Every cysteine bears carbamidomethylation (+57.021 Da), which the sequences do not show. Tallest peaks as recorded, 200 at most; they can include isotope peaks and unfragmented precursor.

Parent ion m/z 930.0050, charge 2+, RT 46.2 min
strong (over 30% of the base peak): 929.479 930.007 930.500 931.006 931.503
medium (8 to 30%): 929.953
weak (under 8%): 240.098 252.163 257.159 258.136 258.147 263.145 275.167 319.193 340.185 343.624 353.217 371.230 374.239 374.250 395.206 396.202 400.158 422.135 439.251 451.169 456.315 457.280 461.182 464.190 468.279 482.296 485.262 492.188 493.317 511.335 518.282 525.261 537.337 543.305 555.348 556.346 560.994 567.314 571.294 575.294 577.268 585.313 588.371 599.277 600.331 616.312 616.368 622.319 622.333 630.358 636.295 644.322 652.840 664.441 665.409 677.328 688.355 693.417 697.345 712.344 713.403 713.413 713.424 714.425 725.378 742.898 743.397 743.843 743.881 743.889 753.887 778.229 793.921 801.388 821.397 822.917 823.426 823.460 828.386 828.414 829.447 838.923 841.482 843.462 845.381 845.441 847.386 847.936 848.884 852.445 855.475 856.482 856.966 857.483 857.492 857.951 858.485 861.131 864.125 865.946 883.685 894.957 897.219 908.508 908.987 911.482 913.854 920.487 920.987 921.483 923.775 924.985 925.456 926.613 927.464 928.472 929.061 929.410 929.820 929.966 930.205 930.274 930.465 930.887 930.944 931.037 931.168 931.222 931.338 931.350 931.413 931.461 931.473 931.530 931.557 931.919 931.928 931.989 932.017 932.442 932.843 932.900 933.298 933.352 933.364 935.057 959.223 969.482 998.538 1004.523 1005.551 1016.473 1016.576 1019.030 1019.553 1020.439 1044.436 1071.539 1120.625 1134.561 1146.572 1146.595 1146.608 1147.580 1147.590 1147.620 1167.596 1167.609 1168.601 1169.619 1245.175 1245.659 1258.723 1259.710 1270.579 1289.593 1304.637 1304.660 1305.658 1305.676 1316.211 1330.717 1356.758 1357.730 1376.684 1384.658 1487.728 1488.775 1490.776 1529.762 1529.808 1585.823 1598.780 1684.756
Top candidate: GVTILAHYYQPLEVQK - 0.99
Modified residues: none | Precursor mass error: -1.8 ppm | Intensity explained: 21% | Protein: Quinolinate synthase (NEF87_000739, A0ABY6HLR3) | Organism: Candidatus Lokiarchaeum | Measured neutral mass: 1857.995 Da
Assignments: y2-18 (257.16); b3 (258.15); y2 (275.17); internal PLE (340.19); b4-18 (353.22); b4 (371.23); y3 (374.24); b6-18 (537.34); b6 (555.35); internal PLEVQ (567.31); y9-18^2 (575.29); y5 (616.37); b11^2 (622.33); y10-17^2 (644.32); y10^2 (652.84); y11^2 (688.36); y6 (713.42); y7-18 (823.46); y7 (841.48); y14-17^2 (843.46); b15-18^2 (847.94); b8 (855.48); b8 13C (856.48); b15^2 (856.97); b8 13C2 (857.48); b8 13C2 (857.49); b8 13C3 (858.49); parent^2 (930.01); y8 (1004.52); b10 (1146.60); b10 13C (1147.59); y9 (1167.61); y10 (1304.64); b12 (1356.76); y12 (1488.78)

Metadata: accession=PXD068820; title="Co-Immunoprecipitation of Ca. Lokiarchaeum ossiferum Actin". Source organism: Candidatus Lokiarchaeum ossiferum. Proteolysis was carried out with trypsin. MS/MS acquired on timsTOF HT.